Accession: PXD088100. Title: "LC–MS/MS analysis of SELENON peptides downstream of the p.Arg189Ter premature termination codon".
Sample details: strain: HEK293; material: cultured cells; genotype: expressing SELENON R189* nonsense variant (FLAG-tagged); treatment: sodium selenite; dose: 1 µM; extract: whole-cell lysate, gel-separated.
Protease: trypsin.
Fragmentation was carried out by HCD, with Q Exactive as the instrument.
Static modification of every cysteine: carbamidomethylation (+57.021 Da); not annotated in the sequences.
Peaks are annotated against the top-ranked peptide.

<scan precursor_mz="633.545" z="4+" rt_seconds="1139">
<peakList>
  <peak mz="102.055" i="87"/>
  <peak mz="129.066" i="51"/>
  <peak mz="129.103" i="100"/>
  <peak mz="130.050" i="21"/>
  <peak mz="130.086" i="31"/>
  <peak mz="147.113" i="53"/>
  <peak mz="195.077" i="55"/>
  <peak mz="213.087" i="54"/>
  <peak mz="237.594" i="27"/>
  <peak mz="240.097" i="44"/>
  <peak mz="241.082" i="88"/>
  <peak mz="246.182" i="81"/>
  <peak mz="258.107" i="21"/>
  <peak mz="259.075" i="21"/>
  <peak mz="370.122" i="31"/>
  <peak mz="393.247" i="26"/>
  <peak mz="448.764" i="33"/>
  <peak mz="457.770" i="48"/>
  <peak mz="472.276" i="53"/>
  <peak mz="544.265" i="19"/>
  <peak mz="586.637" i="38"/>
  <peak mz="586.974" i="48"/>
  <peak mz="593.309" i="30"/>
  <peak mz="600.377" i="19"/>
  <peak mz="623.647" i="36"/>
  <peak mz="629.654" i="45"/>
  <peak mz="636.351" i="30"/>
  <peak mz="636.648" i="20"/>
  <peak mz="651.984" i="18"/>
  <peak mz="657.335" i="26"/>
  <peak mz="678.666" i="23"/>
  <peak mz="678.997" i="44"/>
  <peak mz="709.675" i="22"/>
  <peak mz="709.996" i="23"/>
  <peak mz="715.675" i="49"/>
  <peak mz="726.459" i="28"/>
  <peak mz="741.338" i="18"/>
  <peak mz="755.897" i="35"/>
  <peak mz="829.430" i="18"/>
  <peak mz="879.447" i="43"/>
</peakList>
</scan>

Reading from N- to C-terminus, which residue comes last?
Residue: lysine (K).

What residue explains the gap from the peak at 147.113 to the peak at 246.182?
The peaks are 99.069 apart, matching valine (V) with residue mass 99.068.

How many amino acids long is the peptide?
Residues: 21.

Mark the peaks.
y1: 147.11
y2: 246.18
y4: 472.28
y5: 600.38
y7^2: 393.25
y8^2: 457.77
y11^2: 636.35
y15^2: 879.45
y15^3: 586.64
y16^3: 629.65
y17^3: 678.67
b2: 241.08
b3: 370.12
y1-H2O: 129.10
y1-NH3: 130.09
y8-H2O^2: 448.76
y13-NH3^2: 755.90
a2: 213.09
internal EQ-H2O: 240.10
internal EQ: 258.11
immonium E: 102.06
y15^3 M+1: 586.97
y17^3 M+1: 679.00

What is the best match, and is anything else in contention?
(pyro)-QEEQM(ox)ETEQQNKDEGKKPEVK [99%]

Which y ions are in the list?
y1, y2, y4, y5, y7, y8, y11, y15, y16 and y17.

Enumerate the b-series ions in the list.
b2 and b3.

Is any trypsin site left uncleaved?
The chain stayed uncut after K12 and K16, which makes 2.

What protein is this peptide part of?
PC4 and SFRS1-interacting protein (PSIP1, O75475), residues 318 to 338.